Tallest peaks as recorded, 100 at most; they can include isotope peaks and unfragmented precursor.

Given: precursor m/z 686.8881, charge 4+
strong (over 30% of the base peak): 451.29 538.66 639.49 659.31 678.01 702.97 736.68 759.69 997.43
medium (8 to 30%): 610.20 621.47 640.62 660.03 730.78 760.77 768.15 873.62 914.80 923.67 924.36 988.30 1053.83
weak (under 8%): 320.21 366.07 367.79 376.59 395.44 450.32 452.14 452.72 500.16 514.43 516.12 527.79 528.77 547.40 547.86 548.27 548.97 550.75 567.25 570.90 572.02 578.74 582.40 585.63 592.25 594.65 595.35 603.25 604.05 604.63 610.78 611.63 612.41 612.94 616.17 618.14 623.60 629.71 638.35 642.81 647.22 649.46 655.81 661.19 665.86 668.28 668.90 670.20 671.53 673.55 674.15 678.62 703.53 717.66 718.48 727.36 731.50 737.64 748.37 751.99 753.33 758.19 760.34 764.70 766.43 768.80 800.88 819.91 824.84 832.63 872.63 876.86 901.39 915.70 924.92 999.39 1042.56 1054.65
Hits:
  [TMTpro]-FPETGYLWHVPLTFITSK[TMTpro] [99%]
Modified residues: a TMTpro tag on the N-terminus and a TMTpro tag on K18 | Molecular formula: C121[13C]14H200N24[15N]4O32 | Calculated monoisotopic mass: 2743.5235 Da | Share of listed intensity explained: 36% | Cleavages seen: 6 of 17 | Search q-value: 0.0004 | Protein match: Endoplasmic reticulum aminopeptidase 1 (Erap1, Q9EQH2) | Position in protein: 545-562 | Protein's organism: Mus musculus | Order not shown by the fragments: F1-V10, P11-T13
Peak annotations: [(451.29, "y1"), (452.14, "y1 13C"), (538.66, "y2"), (621.47, "y3-H2O"), (639.49, "y3"), (640.62, "y3 13C"), (768.15, "b10 2+"), (914.80, "b13-H2O 2+"), (923.67, "b13 2+"), (988.30, "b14-H2O 2+"), (997.43, "b14 2+"), (1053.83, "b15 2+")]

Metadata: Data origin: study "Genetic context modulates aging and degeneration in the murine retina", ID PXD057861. Source organism: Mus musculus. Proteolysis was carried out with trypsin. Spectra from Orbitrap Eclipse, fragmentation method CID. Fragment m/z values are accurate only to about 0.5.